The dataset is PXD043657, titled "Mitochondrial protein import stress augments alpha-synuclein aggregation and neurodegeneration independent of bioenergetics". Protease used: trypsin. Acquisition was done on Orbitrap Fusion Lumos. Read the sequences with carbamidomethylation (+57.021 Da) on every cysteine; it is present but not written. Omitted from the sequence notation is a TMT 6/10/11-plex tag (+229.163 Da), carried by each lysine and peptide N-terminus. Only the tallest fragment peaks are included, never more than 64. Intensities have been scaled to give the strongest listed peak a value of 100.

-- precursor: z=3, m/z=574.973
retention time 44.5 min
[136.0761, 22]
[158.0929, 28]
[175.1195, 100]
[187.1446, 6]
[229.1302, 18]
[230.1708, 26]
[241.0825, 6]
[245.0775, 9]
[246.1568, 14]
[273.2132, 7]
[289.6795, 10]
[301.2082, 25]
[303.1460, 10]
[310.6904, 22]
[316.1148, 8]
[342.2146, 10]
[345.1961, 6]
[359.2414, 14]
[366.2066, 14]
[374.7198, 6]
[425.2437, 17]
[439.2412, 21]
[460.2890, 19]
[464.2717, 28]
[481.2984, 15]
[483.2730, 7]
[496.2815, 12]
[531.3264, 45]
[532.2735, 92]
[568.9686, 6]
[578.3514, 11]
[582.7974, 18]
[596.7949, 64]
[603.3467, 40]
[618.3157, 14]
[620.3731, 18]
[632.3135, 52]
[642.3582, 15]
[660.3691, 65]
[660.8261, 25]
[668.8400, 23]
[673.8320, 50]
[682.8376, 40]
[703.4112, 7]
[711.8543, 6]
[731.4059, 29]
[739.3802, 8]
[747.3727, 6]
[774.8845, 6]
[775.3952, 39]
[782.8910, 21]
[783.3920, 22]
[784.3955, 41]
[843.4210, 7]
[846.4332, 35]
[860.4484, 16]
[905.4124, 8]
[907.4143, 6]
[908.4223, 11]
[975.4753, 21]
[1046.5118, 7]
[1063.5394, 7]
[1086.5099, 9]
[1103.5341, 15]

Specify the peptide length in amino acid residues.
13 residues long.

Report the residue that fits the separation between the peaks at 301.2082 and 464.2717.
gap=163.0635; residue=tyrosine (Y); residue mass=163.0633

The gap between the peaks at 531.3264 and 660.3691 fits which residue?
Gap of 129.0427 observed, consistent with residue mass 129.0426 for glutamate (E).

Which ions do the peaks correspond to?
immonium Y	136.0761
y1-NH3	158.0929
y1	175.1195
y2-NH3	229.1302
intact tag	230.1708
internal DE	245.0775
y2	246.1568
a1	273.2132
b1	301.2082
b3(2+)	310.6904
internal EAD	316.1148
y3-NH3	342.2146
y3	359.2414
b4-NH3(2+)	366.2066
b4(2+)	374.7198
b5(2+)	439.2412
y4	460.2890
b2	464.2717
y5	531.3264
b7(2+)	532.2735
parent-H2O(3+)	568.9686
b8(2+)	596.7949
b3-NH3	603.3467
b3	620.3731
b9(2+)	632.3135
y6-H2O	642.3582
y6	660.3691
b10-H2O(2+)	673.8320
b10(2+)	682.8376
y12(2+)	711.8543
b4-NH3	731.4059
b11(2+)	739.3802
y7	775.3952
y8	846.4332
b5-NH3	860.4484
y9	975.4753
b7-NH3	1046.5118
b7	1063.5394
y10-NH3	1086.5099
y10	1103.5341

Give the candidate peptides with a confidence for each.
{"AYRQEADEATLAR": 0.99}

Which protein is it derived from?
Glial fibrillary acidic protein (Gfap, P03995), residues 168 to 180.

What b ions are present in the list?
b1, b2, b3, b4, b5, b7, b8, b9, b10 and b11.